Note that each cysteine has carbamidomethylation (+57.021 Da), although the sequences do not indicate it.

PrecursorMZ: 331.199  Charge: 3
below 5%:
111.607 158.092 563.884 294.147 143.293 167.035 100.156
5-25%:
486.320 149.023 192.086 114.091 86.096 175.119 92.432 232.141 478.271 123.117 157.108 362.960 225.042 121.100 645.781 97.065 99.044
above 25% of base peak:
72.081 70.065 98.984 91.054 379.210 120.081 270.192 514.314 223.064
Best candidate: RLPFVFGR
How sure: almost certain, 99%
Chemical formula: C48H74N14O9
Calculated mass: 990.5763 Da
Bonds covered: 5 of 7
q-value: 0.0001
From protein: Chorismate dehydratase (mqnA, A0A1Q9J9N7)
Organism: Helicobacter pylori
Observed mass: 990.575 Da
Peaks accounted for:
175.119  y1+
232.141  y2+
379.210  y3+
270.192  b2+
514.314  b4+
157.108  y1-H2O+
158.092  y1-NH3+
486.320  a4+
70.065  imm. P
72.081  imm. V
86.096  imm. L/I
120.081  imm. F

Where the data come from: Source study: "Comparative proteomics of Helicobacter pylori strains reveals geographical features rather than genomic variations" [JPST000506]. Conditions of this sample: organism: Helicobacter pylori. Proteins were cut into peptides with trypsin.